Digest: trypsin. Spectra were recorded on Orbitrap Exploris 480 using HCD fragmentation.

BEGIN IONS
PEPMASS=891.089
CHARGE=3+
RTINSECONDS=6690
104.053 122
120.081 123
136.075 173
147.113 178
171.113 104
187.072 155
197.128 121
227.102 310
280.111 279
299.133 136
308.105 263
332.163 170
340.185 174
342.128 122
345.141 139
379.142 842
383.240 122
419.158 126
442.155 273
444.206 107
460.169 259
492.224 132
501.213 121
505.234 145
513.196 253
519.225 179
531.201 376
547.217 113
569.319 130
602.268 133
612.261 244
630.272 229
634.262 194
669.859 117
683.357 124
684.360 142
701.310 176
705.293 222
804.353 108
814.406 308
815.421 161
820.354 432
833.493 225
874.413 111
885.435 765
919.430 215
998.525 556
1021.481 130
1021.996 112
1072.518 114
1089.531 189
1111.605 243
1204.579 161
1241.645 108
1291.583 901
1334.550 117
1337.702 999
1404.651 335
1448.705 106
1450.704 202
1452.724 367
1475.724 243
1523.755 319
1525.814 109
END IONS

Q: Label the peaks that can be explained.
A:
y1 +K 147.11
y3 +HV 383.24
y4 +W 569.32
y5 +N 683.36
y6 +M 814.41
y7 +A 885.44
y8 +I 998.53
y9 +I 1111.61
y11 +PE 1337.70
y12 +D 1452.72
y13 +A 1523.76
y19²⁺ 1021.48
b2 +AD 187.07
b5 +GSE 460.17
b6 +A 531.20
b7 +V 630.27
b8 +A 701.31
b15 1334.55
y25-H2O²⁺ 1291.58
b5-H2O 442.16
b6-H2O 513.20
b7-H2O 612.26
internal AV 171.11
internal PE 227.10
internal PEI 340.19
internal DPE 342.13
internal GSEA 345.14
internal TMAD 419.16
imm M 104.05

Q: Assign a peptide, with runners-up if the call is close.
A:
#1 ADGSEAVASGATMADPEIIAMNWHVK (99%)
Another precursor seems to contribute: C[Carbamidomethyl]FAISDGLVWEDSAGR, charge 2, m/z 891.91; its peaks: b2 308.11, b3 379.14, b4 492.22, y5 505.23, y7 820.35, y8 919.43, y10 1089.53